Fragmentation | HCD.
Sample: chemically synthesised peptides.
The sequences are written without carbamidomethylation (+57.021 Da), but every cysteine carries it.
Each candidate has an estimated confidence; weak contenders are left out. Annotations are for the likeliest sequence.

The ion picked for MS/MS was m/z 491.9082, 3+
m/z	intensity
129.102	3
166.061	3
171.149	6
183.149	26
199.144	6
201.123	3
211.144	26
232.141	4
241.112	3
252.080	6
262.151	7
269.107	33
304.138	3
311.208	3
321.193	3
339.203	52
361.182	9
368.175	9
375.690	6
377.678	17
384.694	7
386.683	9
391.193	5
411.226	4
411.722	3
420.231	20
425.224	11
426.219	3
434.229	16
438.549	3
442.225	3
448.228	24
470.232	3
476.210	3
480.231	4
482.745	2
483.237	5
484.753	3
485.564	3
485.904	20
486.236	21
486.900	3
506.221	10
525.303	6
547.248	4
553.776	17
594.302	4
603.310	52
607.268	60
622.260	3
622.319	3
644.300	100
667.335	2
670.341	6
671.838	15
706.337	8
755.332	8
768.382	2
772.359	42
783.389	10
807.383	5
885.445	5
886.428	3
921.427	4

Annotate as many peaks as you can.
y2 (262.151), y3 (391.193), y4 (506.221), y5 (607.268), y5^2+ (304.138), y6 (706.337), y7 (807.383), y8 (921.427), y10^2+ (553.776), y11^2+ (603.310), y12^2+ (671.838), y12^3+ (448.228), b2 (269.107), b3 (368.175), b6 (667.335), b7 (768.382), b7^2+ (384.694), b8^2+ (434.229), b9^2+ (484.753), y11-H2O^2+ (594.302), b7-H2O^2+ (375.690), b8-H2O^2+ (425.224), a2 (241.112), precursor-H2O^3+ (485.904), precursor-NH3^3+ (486.236), TV internal (201.123)

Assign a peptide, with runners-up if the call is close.
MHVGKNTVTDESR
P(correct): 0.99
Next best: -